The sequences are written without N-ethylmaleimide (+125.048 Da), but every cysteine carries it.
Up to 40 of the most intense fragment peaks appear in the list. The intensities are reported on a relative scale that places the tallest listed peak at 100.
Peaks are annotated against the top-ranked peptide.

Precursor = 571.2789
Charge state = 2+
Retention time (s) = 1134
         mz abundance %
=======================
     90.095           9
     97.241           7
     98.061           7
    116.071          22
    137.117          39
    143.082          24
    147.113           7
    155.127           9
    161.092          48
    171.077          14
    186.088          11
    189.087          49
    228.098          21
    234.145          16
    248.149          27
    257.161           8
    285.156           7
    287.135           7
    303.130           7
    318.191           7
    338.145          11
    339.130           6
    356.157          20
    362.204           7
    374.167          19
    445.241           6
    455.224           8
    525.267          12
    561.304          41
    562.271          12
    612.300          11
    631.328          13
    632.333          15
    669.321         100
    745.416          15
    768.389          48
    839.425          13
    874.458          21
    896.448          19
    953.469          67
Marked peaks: {"147.11": "y1 +K", "234.15": "y2 +S", "362.20": "y3 +Q", "525.27": "y4 +Y", "612.30": "y5 +S", "669.32": "y6 +G", "768.39": "y7 +V", "839.43": "y8 +A", "896.45": "y9 +G", "953.47": "y10 +G", "189.09": "b2 +ST", "303.13": "b4 +GG", "374.17": "b5 +A", "171.08": "b2-H2O", "228.10": "b3-H2O", "356.16": "b5-H2O", "455.22": "b6-H2O", "161.09": "a2", "562.27": "p-H2O²⁺", "186.09": "internal GGA", "285.16": "internal GGAV", "287.14": "internal TGGA"}
Candidate peptides:
1) STGGAVGSYQSK (almost certain, 99%)
Modified residues: none
Source protein: EG:22E5.5 protein (EG:22E5.5, Q7K7B5)
Observed mass: 1140.543 Da
Residues whose order the peaks leave open: S1-T2

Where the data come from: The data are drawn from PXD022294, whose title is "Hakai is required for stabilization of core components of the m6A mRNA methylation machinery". The sample comes from Drosophila melanogaster. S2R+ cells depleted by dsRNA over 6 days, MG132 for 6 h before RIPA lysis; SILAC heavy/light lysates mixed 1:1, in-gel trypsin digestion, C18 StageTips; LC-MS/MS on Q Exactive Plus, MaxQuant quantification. Sample conditions: strain: S2R+; material: cells; silac mix: Hakai knockdown (heavy) vs lacZ control knockdown (light), forward. Proteolysis: trypsin. The instrument in this experiment was Q Exactive Plus; ions were fragmented by HCD.